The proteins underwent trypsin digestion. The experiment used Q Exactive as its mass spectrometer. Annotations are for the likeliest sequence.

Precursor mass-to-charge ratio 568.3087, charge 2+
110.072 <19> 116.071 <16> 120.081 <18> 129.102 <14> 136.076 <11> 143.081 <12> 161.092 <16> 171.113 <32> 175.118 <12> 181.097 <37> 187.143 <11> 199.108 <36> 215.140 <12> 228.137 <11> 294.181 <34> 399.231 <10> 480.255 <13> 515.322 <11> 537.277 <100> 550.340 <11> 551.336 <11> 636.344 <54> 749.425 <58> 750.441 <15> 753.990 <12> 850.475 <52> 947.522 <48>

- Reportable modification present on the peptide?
  No modification to report.

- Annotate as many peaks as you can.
  175.12 y1 +R, 480.26 y4 +FGT, 537.28 y5 +G, 636.34 y6 +V, 749.43 y7 +L, 850.48 y8 +T, 947.52 y9 +P, 161.09 a2, 171.11 internal TP-CO, 181.10 internal TP-H2O, 187.14 internal TL-CO, 199.11 internal TP, 215.14 internal TL, 120.08 Imm-F

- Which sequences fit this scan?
  * STPTLVGFGTR, 0.99

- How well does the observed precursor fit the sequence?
  The theoretical m/z is 568.3089, which gives an error of -0.4 ppm.